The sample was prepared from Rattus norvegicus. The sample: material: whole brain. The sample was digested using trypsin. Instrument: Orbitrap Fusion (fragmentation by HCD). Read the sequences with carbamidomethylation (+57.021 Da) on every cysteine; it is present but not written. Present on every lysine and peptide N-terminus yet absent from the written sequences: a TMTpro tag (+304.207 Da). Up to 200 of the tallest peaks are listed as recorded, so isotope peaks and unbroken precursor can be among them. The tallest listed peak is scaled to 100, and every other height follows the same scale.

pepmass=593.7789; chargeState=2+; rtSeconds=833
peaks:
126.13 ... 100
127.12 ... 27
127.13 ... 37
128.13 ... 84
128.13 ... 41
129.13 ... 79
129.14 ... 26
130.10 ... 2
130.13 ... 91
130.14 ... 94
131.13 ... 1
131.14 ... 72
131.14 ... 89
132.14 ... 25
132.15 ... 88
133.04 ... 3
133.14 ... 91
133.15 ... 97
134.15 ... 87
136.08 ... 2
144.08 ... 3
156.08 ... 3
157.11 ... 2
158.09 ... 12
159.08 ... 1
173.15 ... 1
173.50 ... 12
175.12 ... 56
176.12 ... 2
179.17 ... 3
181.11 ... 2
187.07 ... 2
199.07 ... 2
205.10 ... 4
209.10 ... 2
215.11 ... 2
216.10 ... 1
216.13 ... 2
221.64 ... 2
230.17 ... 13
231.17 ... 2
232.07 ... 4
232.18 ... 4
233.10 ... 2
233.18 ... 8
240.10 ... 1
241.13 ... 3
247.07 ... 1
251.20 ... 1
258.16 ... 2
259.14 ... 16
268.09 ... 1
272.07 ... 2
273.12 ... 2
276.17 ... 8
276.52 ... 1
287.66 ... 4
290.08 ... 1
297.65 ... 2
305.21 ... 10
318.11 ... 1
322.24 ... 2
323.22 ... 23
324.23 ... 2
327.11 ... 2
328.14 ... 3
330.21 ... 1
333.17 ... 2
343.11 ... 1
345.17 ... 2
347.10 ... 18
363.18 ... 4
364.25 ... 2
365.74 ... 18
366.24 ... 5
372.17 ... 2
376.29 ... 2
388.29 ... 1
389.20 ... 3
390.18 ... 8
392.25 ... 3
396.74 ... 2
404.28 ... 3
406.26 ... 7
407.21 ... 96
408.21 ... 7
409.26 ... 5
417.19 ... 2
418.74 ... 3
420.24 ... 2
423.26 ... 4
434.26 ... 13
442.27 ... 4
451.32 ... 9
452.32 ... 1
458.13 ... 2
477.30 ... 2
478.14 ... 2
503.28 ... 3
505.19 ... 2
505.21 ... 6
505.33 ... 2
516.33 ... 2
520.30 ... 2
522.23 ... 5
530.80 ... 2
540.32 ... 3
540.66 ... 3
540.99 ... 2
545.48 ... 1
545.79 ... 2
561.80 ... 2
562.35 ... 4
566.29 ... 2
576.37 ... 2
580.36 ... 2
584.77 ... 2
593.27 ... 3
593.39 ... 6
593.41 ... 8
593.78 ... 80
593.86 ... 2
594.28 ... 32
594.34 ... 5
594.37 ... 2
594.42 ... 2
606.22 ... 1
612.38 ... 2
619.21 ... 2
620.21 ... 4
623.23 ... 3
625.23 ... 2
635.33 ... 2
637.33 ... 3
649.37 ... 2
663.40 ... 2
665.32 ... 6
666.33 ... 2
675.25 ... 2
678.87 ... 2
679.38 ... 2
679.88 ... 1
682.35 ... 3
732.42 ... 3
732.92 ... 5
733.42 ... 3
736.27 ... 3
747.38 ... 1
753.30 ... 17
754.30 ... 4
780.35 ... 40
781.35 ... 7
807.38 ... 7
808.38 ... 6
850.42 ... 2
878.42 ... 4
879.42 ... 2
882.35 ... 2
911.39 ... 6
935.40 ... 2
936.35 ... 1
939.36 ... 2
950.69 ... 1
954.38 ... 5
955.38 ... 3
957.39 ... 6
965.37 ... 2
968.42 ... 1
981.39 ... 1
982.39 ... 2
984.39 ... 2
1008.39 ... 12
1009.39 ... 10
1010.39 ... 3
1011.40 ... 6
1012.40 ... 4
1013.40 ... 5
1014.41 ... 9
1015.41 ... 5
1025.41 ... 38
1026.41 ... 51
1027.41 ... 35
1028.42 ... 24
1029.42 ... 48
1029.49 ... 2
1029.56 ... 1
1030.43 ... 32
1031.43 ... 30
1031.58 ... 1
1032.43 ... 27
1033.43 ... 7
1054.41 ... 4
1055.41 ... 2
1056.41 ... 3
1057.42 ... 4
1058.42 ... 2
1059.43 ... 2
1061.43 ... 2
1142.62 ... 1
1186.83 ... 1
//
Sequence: ECADMTR
Match confidence: confident, 98%
Modified residues: only the fixed ones
Precursor error: -0.9 ppm
Share of listed intensity explained: 69%
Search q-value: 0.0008
Neutral mass: 1185.543 Da
Order not shown by the fragments: C2-A3
Ions assigned: 126.13 [reporter ion] | 127.12 [reporter ion] | 127.13 [reporter ion] | 128.13 [reporter ion] | 128.13 [reporter ion] | 129.13 [reporter ion] | 129.14 [reporter ion] | 130.13 [reporter ion] | 130.14 [reporter ion] | 131.13 [reporter ion] | 131.14 [reporter ion] | 131.14 [reporter ion] | 132.14 [reporter ion] | 132.15 [reporter ion] | 133.04 [C(cam) immonium] | 133.14 [reporter ion] | 133.15 [reporter ion] | 134.15 [reporter ion] | 157.11 [y1-H2O] | 158.09 [y1-NH3] | 175.12 [y1] | 176.12 [y1 M+1] | 258.16 [y2-H2O] | 259.14 [y2-NH3] | 276.17 [y2] | 305.21 [whole tag] | 318.11 [int. ADM] | 347.10 [int. CAD] | 389.20 [y3-H2O] | 390.18 [y3-NH3] | 406.26 [a1] | 407.21 [y3] | 408.21 [y3 M+1] | 434.26 [b1] | 478.14 [int. CADM] | 505.21 [y4-NH3] | 522.23 [y4] | 566.29 [a2] | 584.77 [p-H2O(2+)] | 593.78 [p(2+)] | 594.28 [p(2+) M+1] | 637.33 [a3] | 665.32 [b3] | 666.33 [b3 M+1] | 736.27 [y6-NH3] | 753.30 [y6] | 754.30 [y6 M+1] | 780.35 [b4] | 781.35 [b4 M+1] | 911.39 [b5]